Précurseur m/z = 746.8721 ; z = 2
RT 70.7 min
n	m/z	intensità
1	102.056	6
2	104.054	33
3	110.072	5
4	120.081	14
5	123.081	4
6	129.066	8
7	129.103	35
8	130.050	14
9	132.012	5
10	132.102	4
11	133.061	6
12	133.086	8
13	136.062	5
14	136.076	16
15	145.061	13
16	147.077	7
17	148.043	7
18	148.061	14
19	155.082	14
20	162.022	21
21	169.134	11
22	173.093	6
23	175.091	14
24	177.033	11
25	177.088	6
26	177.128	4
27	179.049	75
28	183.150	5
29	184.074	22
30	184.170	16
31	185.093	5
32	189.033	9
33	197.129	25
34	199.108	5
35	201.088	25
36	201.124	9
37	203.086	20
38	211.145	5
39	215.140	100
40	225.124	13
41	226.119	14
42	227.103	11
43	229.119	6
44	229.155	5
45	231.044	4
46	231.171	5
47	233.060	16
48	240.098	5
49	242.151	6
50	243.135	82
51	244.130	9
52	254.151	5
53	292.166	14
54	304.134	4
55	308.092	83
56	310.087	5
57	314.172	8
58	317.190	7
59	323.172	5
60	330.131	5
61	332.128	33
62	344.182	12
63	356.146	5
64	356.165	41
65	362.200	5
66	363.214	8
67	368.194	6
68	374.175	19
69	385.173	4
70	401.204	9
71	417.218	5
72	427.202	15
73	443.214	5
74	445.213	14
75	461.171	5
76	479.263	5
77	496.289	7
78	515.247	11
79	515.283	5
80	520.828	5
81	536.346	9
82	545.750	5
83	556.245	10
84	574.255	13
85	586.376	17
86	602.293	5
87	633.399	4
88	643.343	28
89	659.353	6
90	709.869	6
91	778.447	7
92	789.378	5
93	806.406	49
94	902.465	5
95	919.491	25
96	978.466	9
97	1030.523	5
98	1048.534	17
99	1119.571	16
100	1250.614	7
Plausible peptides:
- EIMAEIYKNGPVE (prob. 0.99)
Elemental formula: C66H105N15O22S
Mass error: +1.1 ppm
Backbone bonds with an ion: 10 of 12
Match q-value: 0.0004
From protein: Cathepsin B (Ctsb, P10605)
Location: 238-250
Organism: Mus musculus
Peak annotations:
102.056: a1
104.054: immonium M
130.050: y1-H2O
136.076: immonium Y
148.061: y1
155.082: internal-GP
169.134: internal-PV-CO
173.093: internal-AE-CO
175.091: internal-MA-CO
197.129: internal-PV
201.088: internal-AE
203.086: internal-MA
215.140: a2
225.124: b2-H2O
229.119: y2-H2O
243.135: b2
254.151: internal-GPV
292.166: internal-YK
314.172: internal-AEI
332.128: internal-MAE
344.182: y3
356.165: b3-H2O
368.194: internal-NGPV
374.175: b3
401.204: y4
417.218: a4
427.202: b4-H2O
445.213: b4
515.247: y5
556.245: b5-H2O
574.255: b5
643.343: y6
789.378: y7-NH3
806.406: y7
902.465: y8-NH3
919.491: y8
1030.523: y9-H2O
1048.534: y9
1119.571: y10
1250.614: y11

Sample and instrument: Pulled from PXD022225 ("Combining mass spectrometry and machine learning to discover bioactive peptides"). Sample: Mus musculus. These are peptides measured without any protease digest. Fragmentation used: HCD.